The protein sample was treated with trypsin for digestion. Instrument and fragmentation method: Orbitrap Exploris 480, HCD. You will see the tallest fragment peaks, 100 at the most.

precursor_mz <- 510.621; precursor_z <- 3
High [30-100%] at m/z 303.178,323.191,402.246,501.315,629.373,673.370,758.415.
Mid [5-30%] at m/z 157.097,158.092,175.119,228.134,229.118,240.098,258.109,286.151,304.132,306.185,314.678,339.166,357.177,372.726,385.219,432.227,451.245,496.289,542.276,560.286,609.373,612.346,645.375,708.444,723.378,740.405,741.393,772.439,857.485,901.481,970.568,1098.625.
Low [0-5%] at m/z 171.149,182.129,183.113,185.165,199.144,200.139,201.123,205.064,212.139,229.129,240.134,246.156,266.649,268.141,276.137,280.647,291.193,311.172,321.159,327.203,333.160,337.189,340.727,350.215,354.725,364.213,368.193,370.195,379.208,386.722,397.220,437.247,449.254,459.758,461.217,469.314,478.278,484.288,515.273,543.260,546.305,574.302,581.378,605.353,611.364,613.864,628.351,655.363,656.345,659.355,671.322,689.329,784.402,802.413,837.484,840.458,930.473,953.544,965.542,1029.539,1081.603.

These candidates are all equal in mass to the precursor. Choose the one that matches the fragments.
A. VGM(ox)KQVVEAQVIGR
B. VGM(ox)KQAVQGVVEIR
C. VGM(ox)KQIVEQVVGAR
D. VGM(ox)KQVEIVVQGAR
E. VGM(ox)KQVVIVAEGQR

Best fit: C

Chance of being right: 0.99
Peak identities: y1 = 175.119 | y2 = 246.156 | y3 = 303.178 | y4 = 402.246 | y5 = 501.315 | y6 = 629.373 | y7 = 758.415 | y8 = 857.485 | y9 = 970.568 | y10 = 1098.625 | y11²⁺ = 613.864 | b2 = 157.097 | b3 = 304.132 | b4 = 432.227 | b5 = 560.286 | b5²⁺ = 280.647 | b6 = 673.370 | b6²⁺ = 337.189 | b7 = 772.439 | b7²⁺ = 386.722 | b8 = 901.481 | b8²⁺ = 451.245 | b9 = 1029.539 | b9²⁺ = 515.273 | y1-NH3 = 158.092 | y2-NH3 = 229.129 | y3-NH3 = 286.151 | y4-NH3 = 385.219 | y5-NH3 = 484.288 | y6-NH3 = 612.346 | y7-H2O = 740.405 | y7-NH3 = 741.393 | y8-NH3 = 840.458 | y9-NH3 = 953.544 | y10-NH3 = 1081.603 | y11-NH3²⁺ = 605.353 | b3-CH4SO = 240.134 | b5-CH4SO = 496.289 | b5-H2O = 542.276 | b5-NH3 = 543.260 | b6-CH4SO = 609.373 | b6-H2O = 655.363 | b6-NH3 = 656.345 | b7-CH4SO = 708.444 | b8-CH4SO = 837.484 | b9-CH4SO = 965.542 | a3 = 276.137 | a6 = 645.375 | VV-CO internal = 171.149 | VV internal = 199.144 | QV-CO internal = 200.139 | VE-CO internal = 201.123 | GM(ox) internal = 205.064 | QV internal = 228.134 | VE internal = 229.118 | EQ-H2O internal = 240.098 | EQ internal = 258.109 | QVV internal = 327.203 | GM(ox)K internal = 333.160 | VEQ-H2O internal = 339.166 | VEQ internal = 357.177 | GM(ox)KQ internal = 461.217 | KQIV internal = 469.314